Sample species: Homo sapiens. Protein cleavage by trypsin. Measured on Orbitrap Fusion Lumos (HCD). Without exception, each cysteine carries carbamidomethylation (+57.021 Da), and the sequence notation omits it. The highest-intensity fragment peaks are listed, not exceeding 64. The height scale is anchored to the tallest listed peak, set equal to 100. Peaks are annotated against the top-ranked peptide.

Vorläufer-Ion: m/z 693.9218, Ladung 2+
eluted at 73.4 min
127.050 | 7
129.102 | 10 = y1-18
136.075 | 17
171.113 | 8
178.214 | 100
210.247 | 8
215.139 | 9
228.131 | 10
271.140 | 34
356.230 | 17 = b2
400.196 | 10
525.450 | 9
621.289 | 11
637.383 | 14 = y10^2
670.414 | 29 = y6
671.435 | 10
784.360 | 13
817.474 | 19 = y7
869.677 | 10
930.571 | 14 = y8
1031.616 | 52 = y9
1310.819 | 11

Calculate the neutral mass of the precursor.
1385.829 Da, obtained as 2 × (m/z − 1.00728).

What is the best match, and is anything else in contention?
IK[+114.0429]TLFPLIEAK (99%)

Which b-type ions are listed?
b2.

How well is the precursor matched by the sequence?
Using the theoretical m/z of 693.9214, one obtains an error of +0.6 ppm.

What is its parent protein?
X-ray repair cross-complementing protein 5 (XRCC5, P13010), residues 533 to 543.

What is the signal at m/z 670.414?
m/z 670.414: y6, the last 6 residues (PLIEAK), charge 1+.